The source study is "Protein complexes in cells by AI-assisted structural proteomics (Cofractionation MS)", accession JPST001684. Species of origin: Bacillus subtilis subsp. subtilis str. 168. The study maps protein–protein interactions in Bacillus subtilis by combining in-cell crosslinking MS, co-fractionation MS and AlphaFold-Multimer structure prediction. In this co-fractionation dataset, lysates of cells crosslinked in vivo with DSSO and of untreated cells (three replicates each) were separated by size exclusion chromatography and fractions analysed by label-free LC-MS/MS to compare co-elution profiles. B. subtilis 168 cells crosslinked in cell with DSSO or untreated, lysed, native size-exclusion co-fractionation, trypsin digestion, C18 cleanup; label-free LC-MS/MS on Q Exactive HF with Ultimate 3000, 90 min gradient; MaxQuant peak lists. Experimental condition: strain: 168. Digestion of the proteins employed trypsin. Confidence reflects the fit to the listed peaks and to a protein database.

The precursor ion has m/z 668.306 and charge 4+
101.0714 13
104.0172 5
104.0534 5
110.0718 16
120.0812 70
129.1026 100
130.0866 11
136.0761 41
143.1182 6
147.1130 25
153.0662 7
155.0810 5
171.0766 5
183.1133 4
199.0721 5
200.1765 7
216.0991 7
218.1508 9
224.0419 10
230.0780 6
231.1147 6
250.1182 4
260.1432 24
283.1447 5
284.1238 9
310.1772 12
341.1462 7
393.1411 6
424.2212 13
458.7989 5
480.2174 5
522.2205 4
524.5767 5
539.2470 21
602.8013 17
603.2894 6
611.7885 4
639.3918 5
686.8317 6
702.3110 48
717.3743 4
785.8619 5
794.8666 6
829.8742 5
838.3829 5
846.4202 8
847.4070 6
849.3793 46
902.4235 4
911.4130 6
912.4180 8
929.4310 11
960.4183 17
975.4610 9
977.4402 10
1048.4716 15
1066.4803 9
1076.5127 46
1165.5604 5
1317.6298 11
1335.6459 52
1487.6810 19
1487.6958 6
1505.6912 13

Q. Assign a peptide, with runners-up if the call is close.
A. {"EPHRFFDHVGPADTSQFYDNYK": "confident"}

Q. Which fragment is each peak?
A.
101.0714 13 imm(Q)
104.0172 5 none
104.0534 5 none
110.0718 16 imm(H)
120.0812 70 imm(F)
129.1026 100 y1-H2O
130.0866 11 y1-NH3
136.0761 41 imm(Y)
143.1182 6 none
147.1130 25 y1
153.0662 7 none
155.0810 5 internal-GP
171.0766 5 none
183.1133 4 none
199.0721 5 none
200.1765 7 none
216.0991 7 internal-SQ
218.1508 9 none
224.0419 10 none
230.0780 6 internal-DN
231.1147 6 none
250.1182 4 none
260.1432 24 none
283.1447 5 none
284.1238 9 internal-PAD
310.1772 12 y2
341.1462 7 internal-GPAD
393.1411 6 internal-YDN
424.2212 13 y3
458.7989 5 none
480.2174 5 y7-H2O^2+
522.2205 4 y4-NH3
524.5767 5 none
539.2470 21 y4
602.8013 17 none
603.2894 6 b10-NH3^2+
611.7885 4 b10^2+
639.3918 5 none
686.8317 6 b12-H2O^2+
702.3110 48 y5
717.3743 4 none
785.8619 5 none
794.8666 6 b14-H2O^2+
829.8742 5 none
838.3829 5 b15-H2O^2+
846.4202 8 none
847.4070 6 none
849.3793 46 y6
902.4235 4 b16-H2O^2+
911.4130 6 b16^2+
912.4180 8 none
929.4310 11 b7
960.4183 17 y7-NH3
975.4610 9 none
977.4402 10 y7
1048.4716 15 b8-H2O
1066.4803 9 b8
1076.5127 46 none
1165.5604 5 b9
1317.6298 11 none
1335.6459 52 none
1487.6810 19 b13-H2O
1487.6958 6 none
1505.6912 13 b13

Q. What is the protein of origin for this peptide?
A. 6-phospho-beta-glucosidase GmuD (gmuD, O05508), residues 45 to 66.

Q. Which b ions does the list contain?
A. b7, b8, b9, b10, b13 and b16.

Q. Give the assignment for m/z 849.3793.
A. m/z: 849.3793 | Ion: y6 | Description: the last 6 residues (FYDNYK), charge 1+

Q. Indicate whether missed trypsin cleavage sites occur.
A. 1, on the C-terminal side of R4.